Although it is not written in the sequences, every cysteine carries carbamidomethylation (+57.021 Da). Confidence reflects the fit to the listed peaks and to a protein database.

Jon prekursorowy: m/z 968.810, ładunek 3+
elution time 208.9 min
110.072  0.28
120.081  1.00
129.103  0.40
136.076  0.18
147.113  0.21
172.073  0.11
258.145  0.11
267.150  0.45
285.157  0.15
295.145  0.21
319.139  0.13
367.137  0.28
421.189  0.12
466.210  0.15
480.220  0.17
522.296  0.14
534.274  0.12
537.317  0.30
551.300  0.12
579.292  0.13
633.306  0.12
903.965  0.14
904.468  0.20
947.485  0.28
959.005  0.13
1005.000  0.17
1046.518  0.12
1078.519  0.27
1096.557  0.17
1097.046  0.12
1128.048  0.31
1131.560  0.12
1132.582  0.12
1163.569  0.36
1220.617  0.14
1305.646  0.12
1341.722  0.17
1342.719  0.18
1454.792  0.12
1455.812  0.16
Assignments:
147.113  y(1)
522.296  y(4)
903.965  y(14)++
947.485  y(15)++
1005.000  y(16)++
1078.519  y(17)++
1128.048  y(18)++
1163.569  y(19)++
1305.646  y(22)++
295.145  b(2)
466.210  b(4)
579.292  b(5)
129.103  y(1)-H2O
258.145  y(2)-H2O
1046.518  y(17)-CH4SO++
633.306  b(6)-NH3
267.150  a(2)
551.300  a(5)
172.073  GN internal
285.157  GNL internal
319.139  FGN internal
120.081  Imm-F
136.076  Imm-Y
904.468  y(14)++ M+1
Sequence: FFGNLAVM(+15.99)DSPQQICERYPIFVEK 90%
Mods: oxidation on M8; Formula: C132H198N32O38S2; Theoretical neutral mass: 2903.3986 Da; Share of listed intensity explained: 67%; Cleavages seen: 10 of 23; Source protein: 26S proteasome non-ATPase regulatory subunit 5 (PSMD5, Q16401); Neutral mass: 2903.408 Da; Order not shown by the fragments: G3-N4, P11-I20, F21-E23

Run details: The sample is from Homo sapiens. Experimental condition: material: cells; extract: HLA class I bound peptides (immunoprecipitation); fraction: SCX fraction 3. Precursors were fragmented using HCD.